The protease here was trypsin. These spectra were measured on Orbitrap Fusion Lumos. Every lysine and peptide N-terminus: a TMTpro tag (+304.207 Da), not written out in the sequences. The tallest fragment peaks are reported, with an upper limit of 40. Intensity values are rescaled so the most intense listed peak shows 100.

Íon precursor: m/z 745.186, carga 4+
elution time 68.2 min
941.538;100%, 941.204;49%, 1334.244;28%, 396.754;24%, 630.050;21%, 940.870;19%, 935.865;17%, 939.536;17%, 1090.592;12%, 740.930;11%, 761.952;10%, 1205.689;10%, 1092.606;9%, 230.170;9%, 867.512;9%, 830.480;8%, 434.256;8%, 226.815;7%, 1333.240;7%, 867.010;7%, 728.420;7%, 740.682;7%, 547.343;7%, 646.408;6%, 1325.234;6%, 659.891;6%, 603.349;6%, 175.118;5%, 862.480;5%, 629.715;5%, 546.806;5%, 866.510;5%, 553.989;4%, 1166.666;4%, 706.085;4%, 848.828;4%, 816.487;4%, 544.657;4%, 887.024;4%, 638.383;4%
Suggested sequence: EIVSELDKHIIGQDNAKR, high
Molecular formula: C112[13C]21H224N30[15N]6O39; Share of listed intensity explained: 39%; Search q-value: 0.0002; Measured neutral mass: 2976.715 Da; Order taken from the database: S4-E5, L6-D7, G12-D14, N15-K17
Peak labels:
ion	m/z
y1	175.118
y4²⁺	396.754
b1	434.256
y7²⁺	546.806
b2	547.343
b9³⁺	553.989
y8²⁺	603.349
y11³⁺	630.050
b3	646.408
y9²⁺	659.891
y13³⁺	706.085
y10²⁺	728.420
parent-H2O⁴⁺	740.682
parent-NH3⁴⁺	740.930
b8²⁺	761.952
b9²⁺	830.480
y17³⁺	848.828
b5	862.480
b10²⁺	887.024
b7	1090.592
y7	1092.606
y15²⁺	1166.666
y8	1205.689